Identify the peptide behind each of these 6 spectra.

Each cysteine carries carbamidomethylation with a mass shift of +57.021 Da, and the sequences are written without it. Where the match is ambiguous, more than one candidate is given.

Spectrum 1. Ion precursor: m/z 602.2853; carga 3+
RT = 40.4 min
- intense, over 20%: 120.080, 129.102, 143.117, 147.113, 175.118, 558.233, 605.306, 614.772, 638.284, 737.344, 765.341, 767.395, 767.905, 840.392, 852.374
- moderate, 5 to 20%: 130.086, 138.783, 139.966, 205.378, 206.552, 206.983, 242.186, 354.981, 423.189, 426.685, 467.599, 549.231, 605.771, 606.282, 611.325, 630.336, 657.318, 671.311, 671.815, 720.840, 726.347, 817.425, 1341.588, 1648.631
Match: KTSFFDNISCESLEK - 99%
Elemental formula: C78H121N19O28S
What each peak is: 147.113 is y1+ | 605.306 is y5+ | 765.341 is y6+ | 852.374 is y7+ | 426.685 is y7++ | 1341.588 is y11+ | 671.311 is y11++ | 611.325 is b5+ | 726.347 is b6+ | 840.392 is b7+ | 129.102 is y1-H2O+ | 130.086 is y1-NH3+ | 120.080 is immonium F | 671.815 is y11++ iso1

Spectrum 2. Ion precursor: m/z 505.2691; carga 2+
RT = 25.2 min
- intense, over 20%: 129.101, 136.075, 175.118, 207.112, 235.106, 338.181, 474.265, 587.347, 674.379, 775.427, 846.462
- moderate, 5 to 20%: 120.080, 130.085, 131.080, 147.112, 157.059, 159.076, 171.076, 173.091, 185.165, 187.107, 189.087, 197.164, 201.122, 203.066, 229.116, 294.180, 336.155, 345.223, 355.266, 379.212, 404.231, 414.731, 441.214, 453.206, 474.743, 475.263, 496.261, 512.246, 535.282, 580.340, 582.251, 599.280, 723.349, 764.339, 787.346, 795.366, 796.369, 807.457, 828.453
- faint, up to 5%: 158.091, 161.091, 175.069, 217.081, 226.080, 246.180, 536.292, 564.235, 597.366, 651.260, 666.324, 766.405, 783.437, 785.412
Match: YATSLEAVR - 99%
Elemental formula: C44H72N12O15
What each peak is: 175.118 is y1+ | 345.223 is y3+ | 474.265 is y4+ | 587.347 is y5+ | 294.180 is y5++ | 674.379 is y6+ | 775.427 is y7+ | 846.462 is y8+ | 235.106 is b2+ | 336.155 is b3+ | 158.091 is y1-NH3+ | 379.212 is y7-H2O++ | 828.453 is y8-H2O+ | 414.731 is y8-H2O++ | 207.112 is a2+ | 496.261 is precursor-H2O++ | 161.091 is int(TS-CO) | 171.076 is int(TS-H2O) | 173.091 is int(AT) | 189.087 is int(TS) | 201.122 is int(SL) | 136.075 is immonium Y

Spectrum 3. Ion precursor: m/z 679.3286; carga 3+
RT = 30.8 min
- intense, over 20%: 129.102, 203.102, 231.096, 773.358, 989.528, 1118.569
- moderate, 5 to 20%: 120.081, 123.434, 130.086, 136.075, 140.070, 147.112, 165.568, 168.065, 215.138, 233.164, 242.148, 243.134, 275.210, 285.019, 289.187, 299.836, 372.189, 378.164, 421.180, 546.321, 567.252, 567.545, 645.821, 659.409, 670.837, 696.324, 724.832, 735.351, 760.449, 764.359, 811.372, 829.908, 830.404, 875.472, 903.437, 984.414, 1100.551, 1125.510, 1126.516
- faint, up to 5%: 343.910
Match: TEFLPGHEYNLSDEEKK - 90%
Elemental formula: C90H134N22O32
What each peak is: 147.112 is y1+ | 275.210 is y2+ | 735.351 is y6+ | 696.324 is y11++ | 724.832 is y12++ | 773.358 is y13++ | 829.908 is y14++ | 903.437 is y15++ | 231.096 is b2+ | 378.164 is b3+ | 129.102 is y1-H2O+ | 130.086 is y1-NH3+ | 203.102 is a2+ | 421.180 is int(PGHE) | 120.081 is immonium F | 136.075 is immonium Y | 830.404 is y14++ iso1

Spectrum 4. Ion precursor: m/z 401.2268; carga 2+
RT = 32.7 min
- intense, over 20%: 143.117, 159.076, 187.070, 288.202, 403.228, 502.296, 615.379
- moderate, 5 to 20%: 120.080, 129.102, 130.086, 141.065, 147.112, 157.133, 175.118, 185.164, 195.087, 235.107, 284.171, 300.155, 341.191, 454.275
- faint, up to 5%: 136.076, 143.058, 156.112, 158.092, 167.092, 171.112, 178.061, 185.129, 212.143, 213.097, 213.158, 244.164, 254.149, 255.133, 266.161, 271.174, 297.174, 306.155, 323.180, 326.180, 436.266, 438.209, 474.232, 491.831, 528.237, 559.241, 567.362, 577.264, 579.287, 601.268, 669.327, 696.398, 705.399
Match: DALVDLR - 98%
Elemental formula: C34H60N10O12
What each peak is: 175.118 is y1+ | 288.202 is y2+ | 403.228 is y3+ | 502.296 is y4+ | 615.379 is y5+ | 187.070 is b2+ | 300.155 is b3+ | 158.092 is y1-NH3+ | 271.174 is y2-NH3+ | 159.076 is a2+ | 157.133 is int(AL-CO) | 185.129 is int(AL) | 185.164 is int(LV-CO) | 213.158 is int(LV)

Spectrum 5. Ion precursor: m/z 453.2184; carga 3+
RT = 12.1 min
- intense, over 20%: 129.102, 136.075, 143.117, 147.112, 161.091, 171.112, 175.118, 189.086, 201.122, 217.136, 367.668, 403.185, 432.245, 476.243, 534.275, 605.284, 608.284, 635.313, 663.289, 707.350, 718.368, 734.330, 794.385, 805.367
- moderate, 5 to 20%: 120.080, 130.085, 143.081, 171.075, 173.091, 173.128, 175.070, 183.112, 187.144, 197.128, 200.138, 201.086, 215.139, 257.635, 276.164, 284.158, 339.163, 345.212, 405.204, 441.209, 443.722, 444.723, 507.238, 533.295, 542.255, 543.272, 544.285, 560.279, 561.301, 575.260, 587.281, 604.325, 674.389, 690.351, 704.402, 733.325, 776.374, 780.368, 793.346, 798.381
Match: AKDSGTYTCNIK - 90%
Elemental formula: C56H92N16O21S
What each peak is: 147.112 is y1+ | 534.275 is y4+ | 635.313 is y5+ | 798.381 is y6+ | 200.138 is b2+ | 560.279 is b6+ | 129.102 is y1-H2O+ | 130.085 is y1-NH3+ | 780.368 is y6-H2O+ | 183.112 is b2-NH3+ | 441.209 is b5-H2O+ | 542.255 is b6-H2O+ | 136.075 is immonium Y

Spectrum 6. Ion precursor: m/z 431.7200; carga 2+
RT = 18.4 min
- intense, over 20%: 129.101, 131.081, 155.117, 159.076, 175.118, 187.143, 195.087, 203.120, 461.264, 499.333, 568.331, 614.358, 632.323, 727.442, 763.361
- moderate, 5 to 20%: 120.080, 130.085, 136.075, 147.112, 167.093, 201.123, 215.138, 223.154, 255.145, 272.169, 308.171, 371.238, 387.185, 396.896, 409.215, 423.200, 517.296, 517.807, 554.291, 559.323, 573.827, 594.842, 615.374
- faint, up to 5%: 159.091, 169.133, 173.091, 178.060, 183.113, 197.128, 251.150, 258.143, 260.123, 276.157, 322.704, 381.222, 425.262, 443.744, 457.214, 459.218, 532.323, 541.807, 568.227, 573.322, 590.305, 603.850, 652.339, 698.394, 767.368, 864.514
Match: VMDLQEK - 90%
Elemental formula: C36H63N9O13S
What each peak is: 147.112 is y1+ | 276.157 is y2+ | 517.296 is y4+ | 632.323 is y5+ | 763.361 is y6+ | 459.218 is b4+ | 129.101 is y1-H2O+ | 130.085 is y1-NH3+ | 258.143 is y2-H2O+ | 387.185 is y3-NH3+ | 203.120 is a2+ | 423.200 is precursor-NH3++

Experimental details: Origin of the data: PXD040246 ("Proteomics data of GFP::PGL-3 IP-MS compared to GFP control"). Sample from Caenorhabditis elegans. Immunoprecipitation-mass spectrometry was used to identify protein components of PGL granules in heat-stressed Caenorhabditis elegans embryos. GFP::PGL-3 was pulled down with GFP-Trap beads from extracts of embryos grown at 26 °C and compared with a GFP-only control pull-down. Digest: trypsin. Recorded with HCD fragmentation (instrument: Orbitrap Exploris 480).